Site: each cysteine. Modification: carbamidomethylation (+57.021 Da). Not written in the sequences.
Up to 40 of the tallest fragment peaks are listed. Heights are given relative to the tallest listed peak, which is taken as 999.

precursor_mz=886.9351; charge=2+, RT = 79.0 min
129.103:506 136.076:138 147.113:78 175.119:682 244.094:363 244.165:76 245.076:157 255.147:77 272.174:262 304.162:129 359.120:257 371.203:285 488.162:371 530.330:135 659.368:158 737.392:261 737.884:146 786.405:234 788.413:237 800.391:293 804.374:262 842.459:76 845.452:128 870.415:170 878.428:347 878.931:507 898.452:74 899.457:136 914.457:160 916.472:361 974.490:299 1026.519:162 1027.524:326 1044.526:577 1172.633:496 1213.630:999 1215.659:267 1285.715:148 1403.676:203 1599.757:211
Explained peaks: 175.12 [y1+ +R] | 304.16 [y2+ +E] | 530.33 [y4+ +LI] | 659.37 [y5+ +E] | 788.41 [y6+ +E] | 916.47 [y7+ +Q] | 1044.53 [y8+ +Q] | 1172.63 [y9+ +K] | 1285.72 [y10+ +L] | 244.09 [b2+ +NE] | 359.12 [b3+ +D] | 488.16 [b4+ +E] | 898.45 [y7-H2O+] | 899.46 [y7-NH3+] | 1026.52 [y8-H2O+] | 878.43 [precursor-NH3++] | 245.08 [ED internal] | 878.93 [precursor-NH3++ iso1]
Proposed sequence: NEDELKQQEELIER
Confidence: almost certain, 99%
PTMs: none
Share of listed intensity explained: 49%
Cleavages seen: 11 of 13
Order not shown by the fragments: N1-E2

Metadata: The sample material stems from Homo sapiens. Sample conditions: material: colon mucosa biopsy (sigmoid); clinical group: ulcerative colitis (non-inflamed tissue); method: nanoLC C18, Q Exactive Plus, positive DDA, label-free. These are HCD spectra.